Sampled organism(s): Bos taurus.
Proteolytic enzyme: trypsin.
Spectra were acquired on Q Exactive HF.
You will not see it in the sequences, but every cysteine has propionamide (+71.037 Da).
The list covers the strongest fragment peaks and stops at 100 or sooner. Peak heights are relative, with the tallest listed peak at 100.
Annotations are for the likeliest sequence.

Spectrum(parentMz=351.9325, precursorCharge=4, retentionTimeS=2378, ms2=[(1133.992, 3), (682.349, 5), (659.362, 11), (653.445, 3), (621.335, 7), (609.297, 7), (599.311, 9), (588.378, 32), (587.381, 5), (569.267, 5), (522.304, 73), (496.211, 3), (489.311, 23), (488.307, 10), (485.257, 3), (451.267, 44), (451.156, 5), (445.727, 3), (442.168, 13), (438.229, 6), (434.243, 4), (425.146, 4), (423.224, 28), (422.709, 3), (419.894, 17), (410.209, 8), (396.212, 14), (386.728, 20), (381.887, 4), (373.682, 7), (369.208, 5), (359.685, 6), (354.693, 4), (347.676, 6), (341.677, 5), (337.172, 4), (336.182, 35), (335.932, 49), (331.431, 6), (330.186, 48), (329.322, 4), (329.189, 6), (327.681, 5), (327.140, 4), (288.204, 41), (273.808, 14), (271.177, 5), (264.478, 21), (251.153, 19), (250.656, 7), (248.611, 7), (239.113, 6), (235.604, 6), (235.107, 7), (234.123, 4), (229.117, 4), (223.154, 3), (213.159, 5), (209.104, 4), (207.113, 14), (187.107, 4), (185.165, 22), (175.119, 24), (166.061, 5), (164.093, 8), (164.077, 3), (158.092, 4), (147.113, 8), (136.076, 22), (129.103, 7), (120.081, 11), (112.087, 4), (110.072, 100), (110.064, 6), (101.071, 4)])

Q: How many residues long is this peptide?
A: 11 amino acid residues.

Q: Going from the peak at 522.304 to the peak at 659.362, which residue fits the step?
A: The gap equals 137.058 and corresponds to histidine (H), which has a residue mass of 137.059.

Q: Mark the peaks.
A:
* 110.072 = H immonium
* 522.304 = y4
* 335.932 = precursor-CH4SO^4
* 330.186 = y5^2
* 451.267 = y3
* 288.204 = y2
* 336.182 = precursor-CH4SO^4+i
* 175.119 = y1
* 185.165 = internal VL-CO
* 136.076 = Y immonium
* 386.728 = y6^2
* 251.153 = internal LH
* 419.894 = y10^3
* 207.113 = internal AY-CO
* 659.362 = y5
* 235.107 = internal AY
* 373.682 = b6^2
* 347.676 = precursor-NH3^4
* 682.349 = b6-CH4SO
* 271.177 = y2-NH3
* 569.267 = b5-CH4SO
* 213.159 = internal VL
* 158.092 = y1-NH3
* 112.087 = R-NH3 immonium
* 434.243 = y3-NH3
* 209.104 = internal HA
* 223.154 = internal LH-CO

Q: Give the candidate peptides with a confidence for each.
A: M[Oxidation]DRDVLHAYLR (confidence 99%)

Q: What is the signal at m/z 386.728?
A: You are looking at y6^2 at m/z 386.728, which corresponds to the last 6 residues (LHAYLR), charge 2+.

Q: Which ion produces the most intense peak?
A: m/z 110.072 is H immonium: the immonium ion of histidine.

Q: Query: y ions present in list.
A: y1, y2, y3, y4, y5, y6 and y10.

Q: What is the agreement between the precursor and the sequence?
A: With a calculated m/z of 351.9318, the error comes to +2.1 ppm.